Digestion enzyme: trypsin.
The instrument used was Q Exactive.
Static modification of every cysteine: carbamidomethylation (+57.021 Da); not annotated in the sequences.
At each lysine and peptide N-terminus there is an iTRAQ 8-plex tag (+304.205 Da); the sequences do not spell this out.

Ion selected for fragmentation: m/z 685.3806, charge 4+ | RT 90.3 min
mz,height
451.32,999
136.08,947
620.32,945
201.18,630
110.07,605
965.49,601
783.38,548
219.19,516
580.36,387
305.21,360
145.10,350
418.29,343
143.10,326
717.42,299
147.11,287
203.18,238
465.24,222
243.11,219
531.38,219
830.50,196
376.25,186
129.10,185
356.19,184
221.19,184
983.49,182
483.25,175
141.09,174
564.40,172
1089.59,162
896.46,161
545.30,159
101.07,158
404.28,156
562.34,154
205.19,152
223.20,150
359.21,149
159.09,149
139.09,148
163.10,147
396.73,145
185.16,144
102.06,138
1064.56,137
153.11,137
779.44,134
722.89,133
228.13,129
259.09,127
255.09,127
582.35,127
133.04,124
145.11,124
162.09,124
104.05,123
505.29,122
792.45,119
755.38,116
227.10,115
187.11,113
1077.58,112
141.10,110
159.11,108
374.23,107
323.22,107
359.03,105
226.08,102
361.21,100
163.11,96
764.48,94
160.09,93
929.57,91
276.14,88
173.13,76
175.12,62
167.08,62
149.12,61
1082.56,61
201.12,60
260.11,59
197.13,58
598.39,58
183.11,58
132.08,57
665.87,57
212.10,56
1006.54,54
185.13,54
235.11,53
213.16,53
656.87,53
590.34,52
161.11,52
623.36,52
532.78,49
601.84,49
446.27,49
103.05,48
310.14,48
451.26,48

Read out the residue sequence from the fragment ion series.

A neutral mass of 2737.493 Da follows from the precursor at m/z 685.3806 with charge 4+.

Beginning at water plus a proton (19.018), read the y ions from the C-terminus:
y1 451.32: +432.30 = K(+304.21)
y2 580.36: +129.04 = E
y3 717.42: +137.06 = H
y4 830.50: +113.08 = L/I
y5 929.57: +99.07 = V
Taking the last y ion from MH+ leaves 1808.93 = a gap, not read here

Beginning at a proton (1.007), read the b ions from the N-terminus:
b1 376.25: +375.24 = A with the terminal +304.21
b2 505.29: +129.04 = E
b3 620.32: +115.03 = D
b4 783.38: +163.06 = Y
b5 896.46: +113.08 = L/I
b6 983.49: +87.03 = S
b7 1082.56: +99.07 = V

The complement of y 929.57 lies 727.38 from b 1082.56: a gap, not read here

The steps fix AEDYLSV(727.38 Da)VLHEK, where a mass stands for residues that they leave open. Read L as L or I.

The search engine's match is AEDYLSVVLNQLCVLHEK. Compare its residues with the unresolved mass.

VLNQLC[Carbamidomethyl] weighs 727.369, for the gap of 727.38.
Peptide mass: 2737.493 Da (calculated).

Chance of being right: 0.99
Ions assigned:
y1 451.32
imm. Y 136.08
b3 620.32
imm. H 110.07
b6-H2O 965.49
b4 783.38
y2 580.36
cleaved tag 305.21
y3 717.42
internal-NQ 243.11
y4 830.50
b1 376.25
internal-LNQ 356.19
b6 983.49
b5 896.46
y6^2 545.30
imm. Q 101.07
y2-H2O 562.34
y3^2 359.21
internal-VL-CO 185.16
imm. E 102.06
b7-H2O 1064.56
y10^2 779.44
y9^2 722.89
internal-LN 228.13
imm. C(cam) 133.04
b2 505.29
a4 755.38
internal-SV 187.11
internal-SV-CO 159.11
y5 929.57
internal-LS-CO 173.13
b7 1082.56
internal-LS 201.12
internal-CV 260.11
internal-LS-H2O 183.11
y8^2 665.87
internal-VL 213.16
y8-H2O^2 656.87
y7^2 601.84